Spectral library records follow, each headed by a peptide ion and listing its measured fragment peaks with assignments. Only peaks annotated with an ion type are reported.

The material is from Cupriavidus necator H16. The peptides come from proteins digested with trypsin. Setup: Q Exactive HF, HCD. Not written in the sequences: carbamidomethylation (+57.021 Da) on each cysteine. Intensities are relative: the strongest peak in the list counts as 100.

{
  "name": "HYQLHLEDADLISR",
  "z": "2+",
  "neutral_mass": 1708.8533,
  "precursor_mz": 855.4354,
  "mz": [136.075, 175.119, 273.135, 301.130, 411.178, 429.186, 488.320, 514.278, 542.272, 584.802, 651.334, 674.385, 679.332, 696.371, 696.864, 786.904, 789.410, 792.414, 846.433, 918.455, 921.455, 1031.538, 1036.484, 1151.570, 1168.598, 1222.550, 1281.685, 1392.716, 1409.737, 1572.798],
  "y": [11, 22, 54, 96, 64, 29, 69, 22, 51, 12, 13, 43, 32, 16, 22, 39, 18, 6, 26, 43, 6, 64, 13, 62, 100, 17, 56, 13, 52, 12],
  "annotation": ["imm(Y)", "y1", "a2", "b2", "b3-H2O", "b3", "y4", "a4", "b4", "y10²⁺", "a5", "y6", "b5", "y12-H2O²⁺", "y12-NH3²⁺", "y13²⁺", "y7", "b6", "precursor-H2O²⁺", "y8", "b7", "y9", "b8", "y10-NH3", "y10", "b10", "y11", "y12-NH3", "y12", "y13"]
}
Match probability: 0.99

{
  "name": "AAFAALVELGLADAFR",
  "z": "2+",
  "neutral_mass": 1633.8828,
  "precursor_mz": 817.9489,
  "mz": [120.081, 143.082, 175.119, 201.124, 219.113, 229.118, 256.166, 290.150, 333.192, 355.234, 361.187, 393.225, 403.234, 404.229, 432.224, 508.252, 517.311, 545.308, 579.289, 644.377, 692.372, 749.394, 773.419, 862.479, 973.513, 991.521, 1090.589, 1203.673, 1274.710, 1345.748],
  "y": [46, 6, 16, 6, 10, 11, 7, 50, 8, 6, 29, 35, 7, 19, 40, 14, 11, 31, 22, 8, 19, 100, 10, 54, 7, 94, 99, 55, 31, 11],
  "annotation": ["imm(F)", "b2", "y1", "VE-CO internal", "AF internal", "VE internal", "AAL internal", "b3", "a4", "AALV internal", "b4", "y3", "FAAL internal", "a5", "b5", "y4", "a6", "b6", "y5", "b7", "y6", "y7", "b8", "y8", "y9-H2O", "y9", "y10", "y11", "y12", "y13"]
}
Match probability: 0.99

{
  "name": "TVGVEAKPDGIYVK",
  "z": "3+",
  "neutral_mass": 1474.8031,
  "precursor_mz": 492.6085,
  "mz": [102.055, 129.102, 130.086, 136.076, 147.113, 157.097, 173.129, 200.140, 201.087, 201.124, 246.181, 258.145, 286.140, 311.172, 329.182, 357.177, 383.193, 396.219, 409.245, 460.266, 495.784, 546.257, 551.301, 560.306, 579.350, 609.840, 638.351, 645.324, 687.885, 694.376, 773.420, 791.430, 919.526, 990.563, 1101.593, 1119.603],
  "y": [1, 46, 5, 9, 11, 13, 100, 8, 1, 17, 5, 4, 10, 1, 2, 5, 2, 2, 4, 2, 2, 3, 6, 4, 4, 2, 30, 3, 2, 2, 2, 32, 5, 5, 1, 4],
  "annotation": ["imm(E)", "y1-H2O", "y1-NH3", "imm(Y)", "y1", "VG internal", "a2", "AK internal", "EA internal", "b2", "y2", "b3", "GVE internal", "EAK-H2O internal", "EAK internal", "GVEA internal", "PDGI internal", "y7²⁺", "y3", "y8²⁺", "y9²⁺", "PDGIY internal", "y10-H2O²⁺", "y10²⁺", "y5", "y11²⁺", "y12²⁺", "PDGIYV internal", "y13²⁺", "y6", "y7-H2O", "y7", "y8", "y9", "y10-H2O", "y10"]
}
Match probability: 0.99